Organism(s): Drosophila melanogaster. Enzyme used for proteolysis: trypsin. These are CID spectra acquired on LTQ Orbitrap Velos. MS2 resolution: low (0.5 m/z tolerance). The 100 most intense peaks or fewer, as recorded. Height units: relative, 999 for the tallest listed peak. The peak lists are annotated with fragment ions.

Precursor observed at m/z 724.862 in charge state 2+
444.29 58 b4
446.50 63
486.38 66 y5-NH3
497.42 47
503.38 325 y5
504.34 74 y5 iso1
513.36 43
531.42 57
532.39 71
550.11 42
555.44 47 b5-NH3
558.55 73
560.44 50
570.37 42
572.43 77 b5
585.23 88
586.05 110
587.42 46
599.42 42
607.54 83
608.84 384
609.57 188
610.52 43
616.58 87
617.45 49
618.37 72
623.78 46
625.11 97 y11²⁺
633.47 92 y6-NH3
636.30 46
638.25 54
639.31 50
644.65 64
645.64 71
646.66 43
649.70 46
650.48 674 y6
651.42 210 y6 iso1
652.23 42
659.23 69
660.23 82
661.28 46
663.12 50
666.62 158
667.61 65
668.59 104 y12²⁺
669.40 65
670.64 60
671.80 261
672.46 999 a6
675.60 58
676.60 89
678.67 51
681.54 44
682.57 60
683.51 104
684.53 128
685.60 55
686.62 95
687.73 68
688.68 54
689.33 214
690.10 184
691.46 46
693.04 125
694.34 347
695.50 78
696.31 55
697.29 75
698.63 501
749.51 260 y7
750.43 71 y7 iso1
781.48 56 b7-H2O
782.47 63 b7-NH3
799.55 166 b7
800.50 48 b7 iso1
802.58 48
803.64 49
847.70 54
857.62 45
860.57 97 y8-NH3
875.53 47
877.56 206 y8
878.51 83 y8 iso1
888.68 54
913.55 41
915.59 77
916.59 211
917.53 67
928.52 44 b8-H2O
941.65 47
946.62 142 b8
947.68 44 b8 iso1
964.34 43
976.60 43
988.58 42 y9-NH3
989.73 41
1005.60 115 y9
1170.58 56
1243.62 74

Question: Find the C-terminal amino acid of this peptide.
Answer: That is lysine (K).

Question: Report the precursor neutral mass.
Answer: 1447.709 Da, obtained as 2 × (m/z − 1.00728).

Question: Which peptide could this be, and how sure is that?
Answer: ISDQQQVFGNNAK
Certainty: 99%
Alternative assignments: none close

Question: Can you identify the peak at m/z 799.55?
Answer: m/z 799.55 is assigned as b7, that is, the first 7 residues (ISDQQQV), charge 1+.